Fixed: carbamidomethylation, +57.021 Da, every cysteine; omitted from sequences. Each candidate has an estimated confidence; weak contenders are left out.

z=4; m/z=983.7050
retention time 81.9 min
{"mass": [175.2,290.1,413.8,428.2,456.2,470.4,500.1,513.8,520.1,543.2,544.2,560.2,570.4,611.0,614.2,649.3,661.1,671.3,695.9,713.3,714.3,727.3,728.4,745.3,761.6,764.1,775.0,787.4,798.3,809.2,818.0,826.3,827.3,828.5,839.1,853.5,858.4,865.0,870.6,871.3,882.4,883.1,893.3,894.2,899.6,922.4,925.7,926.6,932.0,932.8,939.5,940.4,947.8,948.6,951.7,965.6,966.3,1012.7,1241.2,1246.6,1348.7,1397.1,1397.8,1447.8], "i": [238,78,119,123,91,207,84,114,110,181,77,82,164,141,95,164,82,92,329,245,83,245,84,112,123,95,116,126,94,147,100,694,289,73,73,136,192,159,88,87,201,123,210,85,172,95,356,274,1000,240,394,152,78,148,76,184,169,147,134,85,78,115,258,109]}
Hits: {"LPADSENVLVTPSQDDQVEMSQNVDKAKEDETEDR": "99%"}
Calculated mass: 3930.7913 Da; Precursor mass error: -0.1 ppm; Bond coverage: 17 of 34; Observed mass: 3930.791 Da; Stretches of unproven order: L1-N7, Q14-V18, N23-D25, K26-K28, E29-D30, E31-E33
Explained peaks: 175.2 is y1, 290.1 is y2, 456.2 is a5, 470.4 is b9++, 611.0 is y10++, 649.3 is y5, 727.3 is b7, 728.4 is b7 isotope, 775.0 is y13++, 798.3 is a8, 826.3 is b8, 827.3 is b8 isotope, 839.1 is y14++, 870.6 is y22+++, 882.4 is y15++, 893.3 is y7, 894.2 is y7 isotope, 899.6 is y23+++, 922.4 is b9-NH3, 932.0 is y24+++, 939.5 is b9, 940.4 is b9 isotope, 947.8 is y16++, 965.6 is y25+++, 1012.7 is y17++, 1241.2 is y21++ or y33+++, 1348.7 is y23++, 1397.1 is y24++, 1447.8 is y25++ or b27-NH3++

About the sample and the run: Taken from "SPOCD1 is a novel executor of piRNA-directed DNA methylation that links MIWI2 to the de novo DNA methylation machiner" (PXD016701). The sample under study is from Mus musculus. The sample: material: foetal testis; time: embryonic day 16.5; genotype: Spocd1 HA-tagged (Spocd1HA/+); treatment: benzonase; extract: anti-HA immunoprecipitation. Proteins were digested with trypsin. Instrument = Orbitrap Fusion Lumos; fragmentation = HCD. MS2 resolution: low (0.5 m/z tolerance).